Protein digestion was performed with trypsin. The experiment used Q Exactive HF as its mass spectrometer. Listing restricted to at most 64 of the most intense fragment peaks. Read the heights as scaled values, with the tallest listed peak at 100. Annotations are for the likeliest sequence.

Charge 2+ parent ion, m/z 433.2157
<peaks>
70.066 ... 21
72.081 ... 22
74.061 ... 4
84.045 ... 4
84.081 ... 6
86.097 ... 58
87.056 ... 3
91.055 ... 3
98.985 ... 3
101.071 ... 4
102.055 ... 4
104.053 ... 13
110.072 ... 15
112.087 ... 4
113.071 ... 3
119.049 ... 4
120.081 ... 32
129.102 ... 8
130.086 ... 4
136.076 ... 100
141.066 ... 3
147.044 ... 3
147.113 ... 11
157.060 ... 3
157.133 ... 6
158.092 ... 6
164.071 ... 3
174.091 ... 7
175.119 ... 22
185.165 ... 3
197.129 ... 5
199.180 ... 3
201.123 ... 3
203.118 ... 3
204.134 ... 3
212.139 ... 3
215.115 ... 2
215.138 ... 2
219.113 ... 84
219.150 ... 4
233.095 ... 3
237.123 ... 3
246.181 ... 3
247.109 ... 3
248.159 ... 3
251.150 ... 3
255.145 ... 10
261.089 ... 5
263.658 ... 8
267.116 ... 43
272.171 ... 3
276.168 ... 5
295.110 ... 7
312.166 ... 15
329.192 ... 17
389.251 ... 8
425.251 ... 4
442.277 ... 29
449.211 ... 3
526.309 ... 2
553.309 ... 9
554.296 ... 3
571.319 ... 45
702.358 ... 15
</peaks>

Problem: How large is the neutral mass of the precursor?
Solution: Result 864.417 Da; calc: (m/z − 1.00728) × 2.

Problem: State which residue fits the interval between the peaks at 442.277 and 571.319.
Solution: Gap of 129.042 observed, consistent with residue mass 129.043 for glutamate (E).

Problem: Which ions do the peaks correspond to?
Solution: 175.12 is y1, 272.17 is y2, 329.19 is y3, 442.28 is y4, 571.32 is y5, 702.36 is y6, 295.11 is b2, 158.09 is y1-NH3, 255.15 is y2-NH3, 312.17 is y3-NH3, 425.25 is y4-NH3, 553.31 is y5-H2O, 554.30 is y5-NH3, 267.12 is a2, 233.10 is int. ME-CO, 261.09 is int. ME, 70.07 is P immonium, 84.05 is E-H2O immonium, 86.10 is L/I immonium, 102.06 is E immonium, 104.05 is M immonium, 112.09 is R-NH3 immonium, 136.08 is Y immonium

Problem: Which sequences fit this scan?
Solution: YMELGPR (prob. 99%)